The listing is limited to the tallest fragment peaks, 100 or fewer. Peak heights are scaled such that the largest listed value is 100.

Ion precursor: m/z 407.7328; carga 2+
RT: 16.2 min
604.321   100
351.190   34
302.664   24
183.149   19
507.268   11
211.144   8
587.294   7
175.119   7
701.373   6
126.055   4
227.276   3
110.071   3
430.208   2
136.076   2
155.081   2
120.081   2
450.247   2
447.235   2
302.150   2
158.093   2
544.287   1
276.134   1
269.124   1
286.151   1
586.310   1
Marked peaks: {"175.119": "y1 +R", "450.247": "y3 +FQ", "507.268": "y4 +G", "604.321": "y5 +P", "302.664": "y5++", "701.373": "y6 +P", "351.190": "y6++", "211.144": "b2 +LP", "158.093": "y1-NH3", "286.151": "y2-NH3", "587.294": "y5-NH3", "183.149": "a2", "155.081": "PG internal", "276.134": "FQ internal", "302.150": "PGF internal", "430.208": "PGFQ internal", "120.081": "F immonium"}
Top candidate: LPPGFQR, probability 0.99
Intensity explained: 93%
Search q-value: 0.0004
Neutral mass: 813.451 Da

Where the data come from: The peptides result from digestion with trypsin. Note that fragmentation was by HCD.